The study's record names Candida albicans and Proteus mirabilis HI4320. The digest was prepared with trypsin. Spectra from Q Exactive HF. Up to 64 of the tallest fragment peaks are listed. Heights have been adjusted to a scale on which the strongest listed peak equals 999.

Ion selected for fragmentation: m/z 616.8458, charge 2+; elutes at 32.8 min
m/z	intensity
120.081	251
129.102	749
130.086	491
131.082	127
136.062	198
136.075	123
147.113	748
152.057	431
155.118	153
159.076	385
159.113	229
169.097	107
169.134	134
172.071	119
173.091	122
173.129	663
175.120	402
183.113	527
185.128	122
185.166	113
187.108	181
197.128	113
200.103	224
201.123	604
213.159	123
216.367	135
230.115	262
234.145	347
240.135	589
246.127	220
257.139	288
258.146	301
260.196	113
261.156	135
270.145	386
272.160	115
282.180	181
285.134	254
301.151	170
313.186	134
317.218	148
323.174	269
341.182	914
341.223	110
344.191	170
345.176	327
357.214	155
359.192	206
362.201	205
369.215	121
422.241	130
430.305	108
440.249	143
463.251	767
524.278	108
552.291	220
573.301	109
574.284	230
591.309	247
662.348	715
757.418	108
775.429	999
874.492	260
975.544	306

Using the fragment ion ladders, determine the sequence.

The neutral mass of the precursor (m/z 616.8458, 2+) is 1231.677 Da.

y ladder, read from the C-terminal end, beginning with water plus a proton (19.018):
y1 147.113: +128.095 = K
y2 234.145: +87.032 = S
y3 362.201: +128.056 = Q
y4 463.251: +101.050 = T
y5 591.309: +128.058 = Q
y6 662.348: +71.039 = A
y7 775.429: +113.081 = L/I
y8 874.492: +99.063 = V
y9 975.544: +101.052 = T
Last y ion to MH+: 257.14 = tentatively E + K, or R + T, order unknown

The b ions, taken from the N-terminus, build up from a proton (1.007):
b2 159.076: +158.069 = tentatively A + S, or G + T, order unknown
b3 258.146: +99.070 = V
b4 359.192: +101.046 = T

That gives [158.069 Da]VTVLAQTQSK; these steps do not settle the rest. Mass does not tell L from I, so L stands for either.

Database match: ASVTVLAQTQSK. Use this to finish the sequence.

The gap of 158.069 is AS, calculated 158.069.
Calculated mass 1231.677 Da; observed 1231.677 Da.

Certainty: secure, 99%
Ions assigned: y1-H2O 129.102 | y1-NH3 130.086 | a2 131.082 | y1 147.113 | b2 159.076 | int SV-CO 159.113 | int SV-H2O 169.097 | int VT-CO 173.129 | int VT-H2O 183.113 | int LA 185.128 | int VL-CO 185.166 | int SV 187.108 | int AQ 200.103 | int VT 201.123 | int VL 213.159 | int QT 230.115 | y2 234.145 | b3-H2O 240.135 | b3 258.146 | int AQT 301.151 | int LAQ 313.186 | b4-H2O 341.182 | y3-H2O 344.191 | y3-NH3 345.176 | b4 359.192 | y3 362.201 | b5-H2O 440.249 | y4 463.251 | y5-H2O 573.301 | y5-NH3 574.284 | y5 591.309 | y6 662.348 | y7-H2O 757.418 | y7 775.429 | y8 874.492 | y9 975.544